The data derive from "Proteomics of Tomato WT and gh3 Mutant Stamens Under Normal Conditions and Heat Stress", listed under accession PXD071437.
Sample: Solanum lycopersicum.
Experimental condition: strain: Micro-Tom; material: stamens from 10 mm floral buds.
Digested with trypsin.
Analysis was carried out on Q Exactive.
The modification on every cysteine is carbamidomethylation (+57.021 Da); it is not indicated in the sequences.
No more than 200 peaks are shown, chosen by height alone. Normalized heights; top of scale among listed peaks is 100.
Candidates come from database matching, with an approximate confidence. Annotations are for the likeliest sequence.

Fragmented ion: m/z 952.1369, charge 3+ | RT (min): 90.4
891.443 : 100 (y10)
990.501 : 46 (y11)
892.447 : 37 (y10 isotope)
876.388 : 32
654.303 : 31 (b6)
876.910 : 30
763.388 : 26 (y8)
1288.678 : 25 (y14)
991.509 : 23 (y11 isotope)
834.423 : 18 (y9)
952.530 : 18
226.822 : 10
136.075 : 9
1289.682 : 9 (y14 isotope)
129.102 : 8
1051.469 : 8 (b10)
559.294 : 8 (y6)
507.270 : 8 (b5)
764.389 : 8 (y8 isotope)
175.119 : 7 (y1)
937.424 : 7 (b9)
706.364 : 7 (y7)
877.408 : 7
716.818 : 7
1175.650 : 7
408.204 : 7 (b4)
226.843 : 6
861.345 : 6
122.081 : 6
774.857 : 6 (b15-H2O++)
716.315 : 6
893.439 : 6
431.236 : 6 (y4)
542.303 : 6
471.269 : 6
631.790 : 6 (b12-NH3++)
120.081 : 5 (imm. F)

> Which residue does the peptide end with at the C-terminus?
Arginine (R)

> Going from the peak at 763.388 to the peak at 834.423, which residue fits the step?
The observed gap, 71.035, agrees with the residue mass of alanine (A), 71.037.

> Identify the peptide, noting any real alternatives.
NHGVVM[+15.9949]PDANIDSTVNALVGAGFGAAGQR - secure, 99%

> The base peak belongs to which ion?
You are looking at y10 at m/z 891.443, which corresponds to the last 10 residues (GAGFGAAGQR), charge 1+.

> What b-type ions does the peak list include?
b4, b5, b6, b9 and b10.

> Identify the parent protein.
methylmalonate-semialdehyde dehydrogenase (CoA acylating) (A0A3Q7FBR1), residues 330 to 358.

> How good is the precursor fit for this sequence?
With a calculated m/z of 952.1349, the error comes to +2.1 ppm.